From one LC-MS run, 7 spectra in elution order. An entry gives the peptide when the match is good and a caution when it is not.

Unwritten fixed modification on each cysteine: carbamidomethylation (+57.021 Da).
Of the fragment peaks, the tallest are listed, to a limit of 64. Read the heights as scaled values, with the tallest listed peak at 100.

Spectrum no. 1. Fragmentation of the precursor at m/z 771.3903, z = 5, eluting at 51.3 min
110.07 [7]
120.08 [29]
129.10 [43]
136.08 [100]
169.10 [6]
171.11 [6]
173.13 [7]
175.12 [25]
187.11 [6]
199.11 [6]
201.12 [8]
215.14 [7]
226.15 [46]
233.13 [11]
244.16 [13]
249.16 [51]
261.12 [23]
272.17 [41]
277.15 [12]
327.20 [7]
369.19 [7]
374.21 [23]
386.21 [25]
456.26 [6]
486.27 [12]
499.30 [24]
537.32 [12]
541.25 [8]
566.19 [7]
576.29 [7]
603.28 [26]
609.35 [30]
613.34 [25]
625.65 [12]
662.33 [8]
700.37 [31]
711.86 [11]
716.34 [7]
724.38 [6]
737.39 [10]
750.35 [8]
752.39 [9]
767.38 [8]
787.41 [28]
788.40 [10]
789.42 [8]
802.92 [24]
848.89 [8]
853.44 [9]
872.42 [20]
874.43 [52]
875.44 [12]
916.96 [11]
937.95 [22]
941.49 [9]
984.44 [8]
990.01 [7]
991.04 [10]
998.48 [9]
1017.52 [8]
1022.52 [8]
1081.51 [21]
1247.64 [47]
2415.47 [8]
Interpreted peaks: [(175.12, "y1 +R"), (272.17, "y2 +P"), (386.21, "y3 +N"), (499.30, "y4 +L"), (613.34, "y5 +N"), (700.37, "y6 +S"), (787.41, "y7 +S"), (874.43, "y8 +S"), (1247.64, "y11 +PYI"), (990.01, "y17^2"), (937.95, "b15^2"), (369.19, "y3-NH3"), (171.11, "internal TP-CO"), (173.13, "internal IS-CO"), (199.11, "internal TP"), (201.12, "internal IS"), (215.14, "internal TL"), (226.15, "internal PK"), (233.13, "internal PY-CO"), (249.16, "internal LY-CO"), (261.12, "internal PY"), (277.15, "internal LY"), (327.20, "internal TPK"), (486.27, "internal PKPY"), (110.07, "imm(H)"), (120.08, "imm(F)"), (136.08, "imm(Y)")]
Call: [Acetyl]-GDETREEIRHFTFTLYLETPKPYISSSNLNPR
Estimated confidence: 90%
PTMs: acetylation on the N-terminus; Formula: C172H262N46O55; Share of listed intensity explained: 60%; Source protein: Pregnancy-specific beta-1-glycoprotein 9 (PSG9, Q00887); Protein's organism: Homo sapiens; Observed mass: 3851.915 Da

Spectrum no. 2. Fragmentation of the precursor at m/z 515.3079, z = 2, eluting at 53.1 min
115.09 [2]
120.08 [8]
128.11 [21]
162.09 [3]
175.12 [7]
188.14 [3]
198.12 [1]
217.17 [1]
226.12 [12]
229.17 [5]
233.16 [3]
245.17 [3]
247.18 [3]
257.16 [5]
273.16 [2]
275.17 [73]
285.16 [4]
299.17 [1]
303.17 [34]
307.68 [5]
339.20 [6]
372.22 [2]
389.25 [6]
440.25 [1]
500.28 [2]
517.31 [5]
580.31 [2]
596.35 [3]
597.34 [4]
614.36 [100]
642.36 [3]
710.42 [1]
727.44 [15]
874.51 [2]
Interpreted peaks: [(175.12, "y1 +R"), (389.25, "y3 +IT"), (517.31, "y4 +Q"), (614.36, "y5 +P"), (307.68, "y5^2"), (727.44, "y6 +I"), (874.51, "y7 +F"), (303.17, "b2 +[Acetyl]-LF"), (372.22, "y3-NH3"), (500.28, "y4-NH3"), (596.35, "y5-H2O"), (597.34, "y5-NH3"), (299.17, "y5-NH3^2"), (710.42, "y6-NH3"), (285.16, "b2-H2O"), (128.11, "a1"), (275.17, "a2"), (198.12, "internal PQ-CO"), (226.12, "internal PQ"), (339.20, "internal IPQ"), (440.25, "internal PQIT"), (120.08, "imm(F)")]
Call: [Acetyl]-LFIPQITR
Estimated confidence: 99%
PTMs: acetylation on the N-terminus; Formula: C49H80N12O12; Share of listed intensity explained: 90%; Source protein: Pregnancy-specific beta-1-glycoprotein 9 (PSG9, Q00887); Protein's organism: Homo sapiens; Observed mass: 1028.601 Da

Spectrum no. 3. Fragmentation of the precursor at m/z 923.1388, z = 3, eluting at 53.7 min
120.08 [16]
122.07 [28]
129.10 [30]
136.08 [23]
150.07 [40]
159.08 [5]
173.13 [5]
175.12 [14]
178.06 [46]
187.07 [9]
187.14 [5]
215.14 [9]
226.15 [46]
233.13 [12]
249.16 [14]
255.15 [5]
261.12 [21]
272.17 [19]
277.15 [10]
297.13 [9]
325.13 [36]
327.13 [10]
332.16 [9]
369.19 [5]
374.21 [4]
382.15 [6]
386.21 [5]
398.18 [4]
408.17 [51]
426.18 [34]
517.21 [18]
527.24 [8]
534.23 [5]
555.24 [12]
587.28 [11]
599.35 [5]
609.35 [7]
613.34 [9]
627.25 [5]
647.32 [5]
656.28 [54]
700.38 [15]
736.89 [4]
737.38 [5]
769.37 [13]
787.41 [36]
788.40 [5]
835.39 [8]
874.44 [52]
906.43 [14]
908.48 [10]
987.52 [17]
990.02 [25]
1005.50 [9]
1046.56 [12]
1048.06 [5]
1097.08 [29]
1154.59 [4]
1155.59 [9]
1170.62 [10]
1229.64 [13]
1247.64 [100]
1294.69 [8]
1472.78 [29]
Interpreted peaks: [(175.12, "y1 +R"), (272.17, "y2 +P"), (386.21, "y3 +N"), (613.34, "y5 +NL"), (700.38, "y6 +S"), (787.41, "y7 +S"), (874.44, "y8 +S"), (987.52, "y9 +I"), (1247.64, "y11 +PY"), (1472.78, "y13 +PK"), (736.89, "y13^2"), (908.48, "y16^2 +LET"), (990.02, "y17^2 +Y"), (1046.56, "y18^2 +L"), (1097.08, "y19^2 +T"), (1170.62, "y20^2 +F"), (1294.69, "y22^2 +FT"), (255.15, "y2-NH3"), (369.19, "y3-NH3"), (1229.64, "y11-H2O"), (187.14, "internal TL-CO"), (215.14, "internal TL"), (226.15, "internal PK"), (233.13, "internal PY-CO"), (249.16, "internal LY-CO"), (261.12, "internal PY"), (277.15, "internal LY"), (374.21, "internal PYI"), (599.35, "internal PKPYI"), (120.08, "imm(F)"), (136.08, "imm(Y)")]
Call: [Acetyl]-HFTFTLYLETPKPYISSSNLNPR
Estimated confidence: 99%
PTMs: acetylation on the N-terminus; Formula: C129H191N31O37; Share of listed intensity explained: 53%; Source protein: Pregnancy-specific beta-1-glycoprotein 9 (PSG9, Q00887); Protein's organism: Homo sapiens; Observed mass: 2766.395 Da

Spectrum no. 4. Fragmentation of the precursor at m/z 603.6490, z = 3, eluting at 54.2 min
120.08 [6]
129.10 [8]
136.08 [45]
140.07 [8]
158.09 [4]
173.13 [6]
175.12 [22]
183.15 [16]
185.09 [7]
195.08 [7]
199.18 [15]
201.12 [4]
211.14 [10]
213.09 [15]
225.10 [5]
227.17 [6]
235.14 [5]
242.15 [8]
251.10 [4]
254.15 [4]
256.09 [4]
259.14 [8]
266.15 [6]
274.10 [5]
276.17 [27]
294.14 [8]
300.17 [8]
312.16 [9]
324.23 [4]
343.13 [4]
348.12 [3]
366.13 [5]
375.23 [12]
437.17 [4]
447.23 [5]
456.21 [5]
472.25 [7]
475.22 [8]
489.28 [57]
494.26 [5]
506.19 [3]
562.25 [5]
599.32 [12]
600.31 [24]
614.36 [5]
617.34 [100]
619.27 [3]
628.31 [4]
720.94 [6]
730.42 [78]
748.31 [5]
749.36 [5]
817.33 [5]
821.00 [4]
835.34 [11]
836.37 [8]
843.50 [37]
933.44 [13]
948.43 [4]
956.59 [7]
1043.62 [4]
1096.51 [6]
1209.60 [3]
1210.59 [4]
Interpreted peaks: [(175.12, "y1 +R"), (276.17, "y2 +T"), (375.23, "y3 +V"), (489.28, "y4 +N"), (617.34, "y5 +Q"), (730.42, "y6 +I"), (843.50, "y7 +L"), (956.59, "y8 +L"), (1043.62, "y9 +S"), (158.09, "y1-NH3"), (259.14, "y2-NH3"), (472.25, "y4-NH3"), (599.32, "y5-H2O"), (600.31, "y5-NH3"), (300.17, "y5-H2O^2"), (213.09, "b2-H2O"), (312.16, "b3-H2O"), (475.22, "b4-H2O"), (562.25, "b5-H2O"), (748.31, "b7-H2O"), (835.34, "b8-H2O"), (948.43, "b9-H2O"), (173.13, "internal TV-CO"), (199.18, "internal LL-CO"), (201.12, "internal TV"), (227.17, "internal LL"), (242.15, "internal IQ"), (251.10, "internal YS"), (256.09, "internal SN[Deamidated]A-H2O"), (274.10, "internal SN[Deamidated]A"), (348.12, "internal YSN[Deamidated]-H2O"), (366.13, "internal YSN[Deamidated]"), (437.17, "internal YSN[Deamidated]A"), (136.08, "imm(Y)")]
Call: ETVYSN[Deamidated]ASLLIQNVTR
Estimated confidence: 99%
PTMs: deamidation on N6; Formula: C78H129N21O28; Share of listed intensity explained: 76%; Observed mass: 1807.925 Da

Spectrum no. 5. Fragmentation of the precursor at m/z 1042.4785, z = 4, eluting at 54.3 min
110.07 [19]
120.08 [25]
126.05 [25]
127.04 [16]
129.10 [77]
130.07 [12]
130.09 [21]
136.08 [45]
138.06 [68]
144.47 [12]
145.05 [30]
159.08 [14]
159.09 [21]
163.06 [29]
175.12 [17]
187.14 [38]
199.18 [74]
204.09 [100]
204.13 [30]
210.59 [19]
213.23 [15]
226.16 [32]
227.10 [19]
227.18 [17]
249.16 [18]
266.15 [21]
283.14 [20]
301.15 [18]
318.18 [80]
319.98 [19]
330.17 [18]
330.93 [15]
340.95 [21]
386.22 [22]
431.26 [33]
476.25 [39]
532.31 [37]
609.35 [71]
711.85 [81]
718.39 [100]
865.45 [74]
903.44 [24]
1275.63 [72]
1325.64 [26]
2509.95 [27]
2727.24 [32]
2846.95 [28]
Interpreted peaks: [(204.13, "y2 +GK"), (318.18, "y3 +N"), (431.26, "y4 +I"), (532.31, "y5 +T"), (718.39, "y6 +W"), (865.45, "y7 +F"), (1325.64, "y11"), (711.85, "y12^2 +P"), (129.10, "y1-H2O"), (130.09, "y1-NH3"), (301.15, "y3-NH3"), (249.16, "a2"), (266.15, "internal PPA"), (120.08, "imm(F)"), (136.08, "imm(Y)"), (159.09, "imm(W)")]
Call: IYPSFTYYRSGENLDLSCFTESNPPAEYFWTINGK
Estimated confidence: 60%
Observed mass: 4165.885 Da

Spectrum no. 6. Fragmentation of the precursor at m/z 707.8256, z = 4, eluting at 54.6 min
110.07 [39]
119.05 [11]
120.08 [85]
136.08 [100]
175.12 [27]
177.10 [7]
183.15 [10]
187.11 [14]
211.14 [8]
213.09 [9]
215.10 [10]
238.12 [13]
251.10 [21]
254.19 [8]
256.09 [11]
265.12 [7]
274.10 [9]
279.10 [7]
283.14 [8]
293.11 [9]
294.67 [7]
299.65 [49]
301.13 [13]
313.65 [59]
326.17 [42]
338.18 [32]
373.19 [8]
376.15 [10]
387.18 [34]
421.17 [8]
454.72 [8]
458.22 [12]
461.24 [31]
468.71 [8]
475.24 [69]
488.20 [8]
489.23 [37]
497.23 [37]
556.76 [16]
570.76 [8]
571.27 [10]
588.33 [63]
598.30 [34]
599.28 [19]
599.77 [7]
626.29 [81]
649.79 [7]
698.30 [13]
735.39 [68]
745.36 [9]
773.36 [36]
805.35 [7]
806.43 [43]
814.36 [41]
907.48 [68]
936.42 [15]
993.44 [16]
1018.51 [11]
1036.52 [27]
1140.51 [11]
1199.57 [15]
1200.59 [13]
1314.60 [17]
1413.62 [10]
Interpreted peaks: [(175.12, "y1 +R"), (338.18, "y2 +Y"), (475.24, "y3 +H"), (238.12, "y3^2"), (588.33, "y4 +I"), (294.67, "y4^2"), (735.39, "y5 +F"), (806.43, "y6 +A"), (907.48, "y7 +T"), (1036.52, "y8 +E"), (1199.57, "y9 +Y"), (1314.60, "y10 +D"), (458.22, "y3-NH3"), (1018.51, "y8-H2O"), (187.11, "internal DV-CO"), (215.10, "internal DV"), (251.10, "internal DY-CO"), (256.09, "internal GTD-H2O"), (265.12, "internal YE-CO"), (274.10, "internal GTD"), (279.10, "internal DY"), (293.11, "internal YE"), (301.13, "internal YH"), (421.17, "internal FGTD"), (110.07, "imm(H)"), (120.08, "imm(F)"), (136.08, "imm(Y)")]
Call: [Acetyl]-LGDYHFYGFGTDVDYETAFIHYR
Estimated confidence: 90%
PTMs: acetylation on the N-terminus; Formula: C134H174N30O39; Share of listed intensity explained: 52%; Source protein: Protein sel-1 homolog 1 (SEL1L, Q9UBV2); Protein's organism: Homo sapiens; Observed mass: 2827.273 Da

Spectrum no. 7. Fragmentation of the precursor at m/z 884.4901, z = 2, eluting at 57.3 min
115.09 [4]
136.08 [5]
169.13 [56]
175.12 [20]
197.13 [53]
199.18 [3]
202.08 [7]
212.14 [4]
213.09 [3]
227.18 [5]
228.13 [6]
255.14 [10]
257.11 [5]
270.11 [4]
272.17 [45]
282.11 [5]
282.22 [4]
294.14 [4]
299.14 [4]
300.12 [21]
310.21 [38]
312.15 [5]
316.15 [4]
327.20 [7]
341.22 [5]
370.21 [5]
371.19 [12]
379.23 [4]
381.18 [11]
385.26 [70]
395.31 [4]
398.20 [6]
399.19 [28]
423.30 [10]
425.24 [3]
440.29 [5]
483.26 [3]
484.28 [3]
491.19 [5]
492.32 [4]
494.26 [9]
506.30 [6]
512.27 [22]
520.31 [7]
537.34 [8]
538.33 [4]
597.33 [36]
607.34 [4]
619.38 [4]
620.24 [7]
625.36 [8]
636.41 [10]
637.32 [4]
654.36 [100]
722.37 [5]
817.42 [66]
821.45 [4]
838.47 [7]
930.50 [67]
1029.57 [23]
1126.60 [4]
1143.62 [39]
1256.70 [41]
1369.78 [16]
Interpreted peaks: [(175.12, "y1 +R"), (272.17, "y2 +P"), (385.26, "y3 +L"), (597.33, "y5 +PD"), (654.36, "y6 +G"), (817.42, "y7 +Y"), (930.50, "y8 +L"), (1029.57, "y9 +V"), (1143.62, "y10 +N"), (1256.70, "y11 +L"), (1369.78, "y12 +I"), (300.12, "b3 +SN[Deamidated]P"), (399.19, "b4 +V"), (512.27, "b5 +I"), (625.36, "b6 +L"), (838.47, "b8 +NV"), (255.14, "y2-NH3"), (483.26, "y4-NH3"), (1126.60, "y10-NH3"), (282.11, "b3-H2O"), (381.18, "b4-H2O"), (494.26, "b5-H2O"), (607.34, "b6-H2O"), (722.37, "b7-NH3"), (821.45, "b8-NH3"), (371.19, "a4"), (484.28, "a5"), (169.13, "internal PV-CO"), (197.13, "internal PV"), (199.18, "internal IL-CO"), (213.09, "internal N[Deamidated]P"), (227.18, "internal IL"), (228.13, "internal LN"), (270.11, "internal GPD"), (310.21, "internal PVI"), (312.15, "internal N[Deamidated]PV"), (327.20, "internal LNV"), (341.22, "internal ILN"), (423.30, "internal PVIL"), (425.24, "internal N[Deamidated]PVI"), (440.29, "internal VILN"), (537.34, "internal PVILN"), (136.08, "imm(Y)")]
Call: SN[Deamidated]PVILNVLYGPDLPR
Estimated confidence: 99%
PTMs: deamidation on N2; Formula: C81H130N20O24; Share of listed intensity explained: 90%; Source protein: Pregnancy-specific beta-1-glycoprotein 9 (PSG9, Q00887); Protein's organism: Homo sapiens; Observed mass: 1766.966 Da

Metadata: The biological material was derived from Homo sapiens. Proteins were proteolysed with trypsin. These are HCD spectra.